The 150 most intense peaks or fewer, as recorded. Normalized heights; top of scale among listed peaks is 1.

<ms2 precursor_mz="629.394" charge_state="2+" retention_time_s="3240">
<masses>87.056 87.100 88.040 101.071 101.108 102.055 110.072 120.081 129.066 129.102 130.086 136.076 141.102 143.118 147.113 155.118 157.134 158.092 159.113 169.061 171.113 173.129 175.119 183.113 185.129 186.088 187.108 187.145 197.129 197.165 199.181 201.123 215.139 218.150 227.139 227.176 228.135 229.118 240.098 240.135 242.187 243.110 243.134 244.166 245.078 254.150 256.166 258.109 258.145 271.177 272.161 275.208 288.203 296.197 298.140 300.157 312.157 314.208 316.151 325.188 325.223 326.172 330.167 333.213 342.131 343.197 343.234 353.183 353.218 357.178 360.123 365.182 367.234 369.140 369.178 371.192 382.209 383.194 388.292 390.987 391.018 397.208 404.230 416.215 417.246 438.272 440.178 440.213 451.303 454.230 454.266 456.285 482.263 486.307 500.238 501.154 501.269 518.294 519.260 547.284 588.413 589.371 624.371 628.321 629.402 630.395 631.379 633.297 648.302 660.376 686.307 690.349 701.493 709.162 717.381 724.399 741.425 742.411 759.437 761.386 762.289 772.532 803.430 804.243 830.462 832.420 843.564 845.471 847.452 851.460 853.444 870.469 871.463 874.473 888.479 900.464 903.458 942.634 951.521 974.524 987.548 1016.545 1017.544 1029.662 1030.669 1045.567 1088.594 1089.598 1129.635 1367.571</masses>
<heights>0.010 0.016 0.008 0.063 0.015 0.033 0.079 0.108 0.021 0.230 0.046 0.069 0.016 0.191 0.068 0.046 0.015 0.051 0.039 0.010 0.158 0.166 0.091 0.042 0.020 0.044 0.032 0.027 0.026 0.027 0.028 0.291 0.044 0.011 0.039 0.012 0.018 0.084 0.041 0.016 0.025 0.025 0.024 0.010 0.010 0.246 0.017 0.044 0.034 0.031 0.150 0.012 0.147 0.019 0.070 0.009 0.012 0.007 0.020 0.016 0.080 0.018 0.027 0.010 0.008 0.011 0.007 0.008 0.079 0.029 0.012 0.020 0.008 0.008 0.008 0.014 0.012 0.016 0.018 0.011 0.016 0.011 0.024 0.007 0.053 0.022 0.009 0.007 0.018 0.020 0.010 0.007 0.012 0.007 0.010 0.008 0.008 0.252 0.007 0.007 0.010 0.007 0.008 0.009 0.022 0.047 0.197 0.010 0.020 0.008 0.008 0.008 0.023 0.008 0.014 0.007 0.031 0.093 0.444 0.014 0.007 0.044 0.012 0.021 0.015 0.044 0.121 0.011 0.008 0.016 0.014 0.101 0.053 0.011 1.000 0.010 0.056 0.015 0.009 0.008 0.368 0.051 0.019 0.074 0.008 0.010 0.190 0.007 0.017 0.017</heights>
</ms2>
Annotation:
y1: 147.113
y2: 275.208
y3: 388.292
y5: 588.413
y6: 701.493
y7: 772.532
y8: 843.564
y9: 942.634
y10: 1029.662
b2: 229.118
b3: 316.151
y1-H2O: 129.102
y1-NH3: 130.086
b3-H2O: 298.140
b4-H2O: 397.208
a1: 88.040
a2: 201.123
imm. K: 101.108
y10 M+1: 1030.669
Match: DISVAALTVLKK (0.90)
Formula: C57H104N14O17
Intensity explained: 16%
Bonds covered: 9 of 11
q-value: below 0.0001
Observed mass: 1256.773 Da
Order not shown by the fragments: D1-I2, T8-V9

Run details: The protease here was trypsin. MS used: Q Exactive.